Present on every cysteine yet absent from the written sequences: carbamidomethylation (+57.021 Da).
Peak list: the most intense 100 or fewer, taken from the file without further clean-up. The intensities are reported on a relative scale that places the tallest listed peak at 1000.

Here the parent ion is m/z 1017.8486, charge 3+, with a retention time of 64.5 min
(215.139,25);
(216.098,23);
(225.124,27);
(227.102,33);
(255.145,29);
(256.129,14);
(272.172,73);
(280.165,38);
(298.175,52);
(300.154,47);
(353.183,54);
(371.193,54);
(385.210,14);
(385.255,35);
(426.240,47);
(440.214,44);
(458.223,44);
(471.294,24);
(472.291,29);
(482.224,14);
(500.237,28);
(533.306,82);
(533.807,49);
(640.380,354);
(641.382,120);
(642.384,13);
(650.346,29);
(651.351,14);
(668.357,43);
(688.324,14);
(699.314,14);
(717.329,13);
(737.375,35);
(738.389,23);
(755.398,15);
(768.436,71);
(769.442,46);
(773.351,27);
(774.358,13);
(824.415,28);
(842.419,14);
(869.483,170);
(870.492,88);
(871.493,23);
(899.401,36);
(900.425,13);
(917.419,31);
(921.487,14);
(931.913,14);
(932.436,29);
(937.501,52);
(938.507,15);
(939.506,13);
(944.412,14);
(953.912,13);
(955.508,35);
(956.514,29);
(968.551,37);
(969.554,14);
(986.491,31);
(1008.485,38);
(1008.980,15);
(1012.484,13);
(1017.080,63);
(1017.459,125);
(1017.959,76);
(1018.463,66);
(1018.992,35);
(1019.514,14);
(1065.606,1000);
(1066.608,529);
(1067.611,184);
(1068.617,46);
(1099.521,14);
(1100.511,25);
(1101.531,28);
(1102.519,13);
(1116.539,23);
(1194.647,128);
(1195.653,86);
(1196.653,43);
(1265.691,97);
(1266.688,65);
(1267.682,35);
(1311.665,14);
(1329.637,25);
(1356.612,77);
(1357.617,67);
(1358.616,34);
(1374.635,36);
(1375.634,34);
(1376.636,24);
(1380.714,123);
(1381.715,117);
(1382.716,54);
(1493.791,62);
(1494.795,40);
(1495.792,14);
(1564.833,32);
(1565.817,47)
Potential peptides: {"EIQSPLSSICDGSIALDAEPVTQPASLPR": "99%"}
Mass error: +0.3 ppm
Share of listed intensity explained: 81%
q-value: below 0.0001
From protein: WD repeat and coiled-coil-containing protein (WDCP, Q9H6R7)
Position in protein: 498-526
Organism: Homo sapiens
Neutral mass: 3050.524 Da
Peaks accounted for: 1065.606 -> y10+, 1066.608 -> y10+ M+1, 640.380 -> y6+, 1067.611 -> y10+ M+2, 869.483 -> y8+, 1194.647 -> y11+, 1380.714 -> y13+, 641.382 -> y6+ M+1, 1381.715 -> y13+ M+1, 1265.691 -> y12+, 870.492 -> y8+ M+1, 1195.653 -> y11+ M+1, 533.306 -> y10++, 1356.612 -> b13-H2O+, 272.172 -> y2+, 768.436 -> y7+, 1357.617 -> b13-H2O+ M+1, 1266.688 -> y12+ M+1, 1493.791 -> y14+, 353.183 -> b3-H2O+, 371.193 -> b3+, 1382.716 -> y13+ M+2, 298.175 -> int SPL, 937.501 -> b9-H2O+, 533.807 -> y10++ M+1, 300.154 -> int ALD, 426.240 -> y8-H2O++, 769.442 -> y7+ M+1, 1068.617 -> y10+ M+3, 458.223 -> b4+, 440.214 -> b4-H2O+, 668.357 -> b6+, 1196.653 -> y11+ M+2, 1494.795 -> y14+ M+1, 280.165 -> int SPL-H2O, 968.551 -> y9+, 385.255 -> y3+, 955.508 -> b9+, 1267.682 -> y12+ M+2, 1358.616 -> b13-H2O+ M+2, 227.102 -> int EP, 1564.833 -> y15+, 255.145 -> y2-NH3+, 472.291 -> y4+, 650.346 -> b6-H2O+, 956.514 -> b9+ M+1, 824.415 -> b8-H2O+, 225.124 -> b2-H2O+, 215.139 -> a2+, 216.098 -> int QS, 871.493 -> y8+ M+2, 938.507 -> b9-H2O+ M+1, 755.398 -> b7+, 1495.792 -> y14+ M+2, 842.419 -> b8+, 385.210 -> int SPLS, 256.129 -> int PAS, 651.351 -> b6-H2O+ M+1, 969.554 -> y9+ M+1, 642.384 -> y6+ M+2, 939.506 -> b9-H2O+ M+2

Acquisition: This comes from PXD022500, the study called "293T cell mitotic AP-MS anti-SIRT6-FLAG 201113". The specimen is from Homo sapiens. The enzyme used for digestion was trypsin. Instrument = Q Exactive HF; fragmentation = HCD.